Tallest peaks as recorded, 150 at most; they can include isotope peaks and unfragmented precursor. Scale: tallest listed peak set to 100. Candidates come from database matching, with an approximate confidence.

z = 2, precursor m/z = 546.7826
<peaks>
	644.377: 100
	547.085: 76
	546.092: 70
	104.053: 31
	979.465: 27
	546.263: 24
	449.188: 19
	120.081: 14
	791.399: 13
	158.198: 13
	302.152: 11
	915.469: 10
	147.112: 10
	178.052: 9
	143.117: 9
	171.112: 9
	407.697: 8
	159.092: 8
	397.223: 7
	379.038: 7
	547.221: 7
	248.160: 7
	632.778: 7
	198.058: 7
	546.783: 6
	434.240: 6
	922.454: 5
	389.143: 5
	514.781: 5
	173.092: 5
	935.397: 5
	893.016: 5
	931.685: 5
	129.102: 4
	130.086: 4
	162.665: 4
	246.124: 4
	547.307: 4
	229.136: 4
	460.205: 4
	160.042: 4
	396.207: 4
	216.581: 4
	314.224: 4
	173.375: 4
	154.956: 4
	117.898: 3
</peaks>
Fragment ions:
y1 +K: 147.112
y2 +T: 248.160
y3 +W: 434.240
y5 +PL: 644.377
y6 +M[+15.9949]: 791.399
y6++: 396.207
y7 +M: 922.454
y8 +G: 979.465
b2 +LG: 171.112
b3 +M: 302.152
b4 +M[+15.9949]: 449.188
y1-H2O: 129.102
y1-NH3: 130.086
y8-CH4SO: 915.469
a2: 143.117
parent-CH4SO++: 514.781
parent++: 546.783
int PLW: 397.223
Imm-M: 104.053
Imm-W: 159.092
Candidates, best first:
  LGMM[+15.9949]PLWTK | 99%
Modified residues: oxidation on M4
Calculated mass: 1091.5508 Da
Precursor mass error: -0.1 ppm
Intensity explained: 49%
Cleavages seen: 7 of 8
From protein: Large ribosomal subunit protein uL3m (MRPL3, P09001)

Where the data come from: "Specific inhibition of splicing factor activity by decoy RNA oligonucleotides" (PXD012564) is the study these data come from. Species sampled: Homo sapiens. Sample conditions: strain: HEK293; material: nuclear extract; extract: biotinylated RNA oligonucleotide pull-down. Digestion enzyme: trypsin. Instrument used: Q Exactive. These are deconvoluted peaks, so an ion of higher charge, the precursor included, can appear at its 1+ m/z.